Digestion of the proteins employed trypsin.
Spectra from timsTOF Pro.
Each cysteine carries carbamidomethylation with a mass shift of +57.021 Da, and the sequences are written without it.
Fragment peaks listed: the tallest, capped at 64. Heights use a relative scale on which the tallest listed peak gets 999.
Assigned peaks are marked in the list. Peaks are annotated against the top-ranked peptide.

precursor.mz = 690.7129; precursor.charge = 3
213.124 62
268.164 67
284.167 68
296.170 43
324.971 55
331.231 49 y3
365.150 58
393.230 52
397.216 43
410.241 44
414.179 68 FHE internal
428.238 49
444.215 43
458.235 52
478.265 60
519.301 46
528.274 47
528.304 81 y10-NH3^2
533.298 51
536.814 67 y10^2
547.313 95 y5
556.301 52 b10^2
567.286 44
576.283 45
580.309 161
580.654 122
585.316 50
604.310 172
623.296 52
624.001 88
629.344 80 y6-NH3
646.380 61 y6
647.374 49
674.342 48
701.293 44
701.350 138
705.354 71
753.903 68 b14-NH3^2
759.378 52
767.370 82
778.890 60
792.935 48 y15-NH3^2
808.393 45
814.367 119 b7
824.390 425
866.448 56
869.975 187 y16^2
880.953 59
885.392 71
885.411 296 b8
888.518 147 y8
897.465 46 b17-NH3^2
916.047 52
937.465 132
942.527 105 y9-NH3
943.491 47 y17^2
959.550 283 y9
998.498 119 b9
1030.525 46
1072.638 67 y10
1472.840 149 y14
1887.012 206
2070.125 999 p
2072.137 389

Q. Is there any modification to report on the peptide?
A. The answer is no.

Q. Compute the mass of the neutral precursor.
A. Evaluating 3 × (m/z − 1.00728) gives 2069.117 Da.

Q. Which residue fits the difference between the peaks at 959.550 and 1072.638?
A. The gap equals 113.088 and corresponds to leucine or isoleucine (L/I), which has a residue mass of 113.084.

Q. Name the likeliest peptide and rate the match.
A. {"AIFHETDALIANKVDTALK": 0.99}

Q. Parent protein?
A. Triosephosphate isomerase (tpiA, A5FE44), residues 100 to 118.

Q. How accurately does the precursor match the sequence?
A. Calculated m/z: 690.7125; error: +0.6 ppm.